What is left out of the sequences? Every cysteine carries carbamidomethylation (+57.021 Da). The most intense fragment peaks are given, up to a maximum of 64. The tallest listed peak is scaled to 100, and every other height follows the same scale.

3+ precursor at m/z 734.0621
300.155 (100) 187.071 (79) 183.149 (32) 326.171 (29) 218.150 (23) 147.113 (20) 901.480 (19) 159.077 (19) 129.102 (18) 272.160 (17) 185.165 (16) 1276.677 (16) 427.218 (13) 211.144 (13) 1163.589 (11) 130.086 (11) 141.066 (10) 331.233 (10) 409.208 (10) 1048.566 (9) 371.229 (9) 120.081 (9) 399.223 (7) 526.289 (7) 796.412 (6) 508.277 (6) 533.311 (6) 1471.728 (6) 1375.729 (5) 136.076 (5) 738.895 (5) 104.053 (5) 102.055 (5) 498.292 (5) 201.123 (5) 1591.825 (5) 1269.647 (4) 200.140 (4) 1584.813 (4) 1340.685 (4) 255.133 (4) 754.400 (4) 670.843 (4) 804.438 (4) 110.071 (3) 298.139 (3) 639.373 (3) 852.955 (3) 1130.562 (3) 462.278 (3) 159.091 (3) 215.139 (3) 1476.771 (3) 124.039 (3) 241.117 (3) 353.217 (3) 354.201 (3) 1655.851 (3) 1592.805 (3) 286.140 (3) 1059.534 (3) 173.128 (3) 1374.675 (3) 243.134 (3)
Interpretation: GELVPLDTVLDMLRDAMLAK (high)
Formula: C96H166N24O30S2; Theoretical neutral mass: 2199.1643 Da; Mass error: +0.1 ppm; Intensity explained: 79%; Backbone bonds with an ion: 15 of 19; Protein: Adenylate kinase isoenzyme 1 (Ak1, Q9R0Y5); Residues: 64-83; Protein's organism: Mus musculus; Neutral mass: 2199.164 Da; Residues the ladder does not order: G1-E2, T8-V9, M12-L13, R14-D15
Annotation: y1 147.113, y2 218.150, y3 331.233, y4 462.278, y5 533.311, y7 804.438, y9 1048.566, y10 1163.589, y11 1276.677, y13²⁺ 738.895, y14 1591.825, y14²⁺ 796.412, y15²⁺ 852.955, y16²⁺ 901.480, b2 187.071, b3 300.155, b4 399.223, y1-H2O 129.102, y1-NH3 130.086, y2-H2O 200.140, y2-NH3 201.123, a2 159.077, a3 272.160, a4 371.229, internal-PL-CO 183.149, internal-PL 211.144, internal-EL-CO 215.139, internal-EL 243.134, internal-PLD 326.171, internal-PLDT 427.218, internal-PLDTV 526.289, internal-PLDTVL 639.373, Imm-E 102.055, Imm-M 104.053

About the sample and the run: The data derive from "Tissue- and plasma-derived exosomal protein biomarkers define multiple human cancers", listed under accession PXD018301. Species in the dataset: Homo sapiens and Mus musculus. The sample: strain: Pan02 (pancreatic cancer cell line); material: exosomes from cell culture supernatant; extract: sequential ultracentrifugation, tryptic digest. Cleaved with trypsin. Fragmented using HCD.